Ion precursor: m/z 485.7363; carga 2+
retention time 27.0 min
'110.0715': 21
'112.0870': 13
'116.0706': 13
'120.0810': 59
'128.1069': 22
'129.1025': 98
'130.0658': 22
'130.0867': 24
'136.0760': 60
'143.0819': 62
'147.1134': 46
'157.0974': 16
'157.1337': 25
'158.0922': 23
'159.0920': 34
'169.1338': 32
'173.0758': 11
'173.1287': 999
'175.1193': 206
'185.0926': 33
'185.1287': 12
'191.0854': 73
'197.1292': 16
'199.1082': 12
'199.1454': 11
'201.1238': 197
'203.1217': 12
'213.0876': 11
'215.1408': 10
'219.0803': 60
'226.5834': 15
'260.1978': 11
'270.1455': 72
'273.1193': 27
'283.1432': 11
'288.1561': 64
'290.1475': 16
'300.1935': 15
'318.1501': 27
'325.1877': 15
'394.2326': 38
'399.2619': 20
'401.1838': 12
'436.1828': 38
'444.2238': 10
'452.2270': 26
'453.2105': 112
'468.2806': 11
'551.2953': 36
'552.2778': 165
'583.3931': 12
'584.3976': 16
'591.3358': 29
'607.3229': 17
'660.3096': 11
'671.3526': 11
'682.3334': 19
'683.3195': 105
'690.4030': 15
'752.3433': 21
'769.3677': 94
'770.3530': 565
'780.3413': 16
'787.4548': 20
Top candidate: SLSMVYN(deam)R (99%)
Calculated mass: 969.4590 Da
Precursor error: -0.9 ppm
Explained intensity: 73%
Neutral mass: 969.458 Da
Residues whose order the peaks leave open: S1-L2
Ions assigned: R-NH3 immonium (112.0870), Y immonium (136.0760), y1-NH3 (158.0922), a2 (173.1287), y1 (175.1193), int(SM-CO) (191.0854), b2 (201.1238), int(SM) (219.0803), b3-H2O (270.1455), y2-NH3 (273.1193), b3 (288.1561), y2 (290.1475), int(SMV) (318.1501), b4-H2O (401.1838), y3-NH3 (436.1828), y3 (453.2105), y4 (552.2778), y5 (683.3195), y6-H2O (752.3433), y6 (770.3530)

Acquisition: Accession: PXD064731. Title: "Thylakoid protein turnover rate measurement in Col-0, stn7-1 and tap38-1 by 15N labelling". The sample material stems from Arabidopsis thaliana. Sample details: strain: Col-0; genotype: wild type; treatment: 15N metabolic labelling. Protease: trypsin. Which instrument and fragmentation? Orbitrap Exploris 240 and HCD.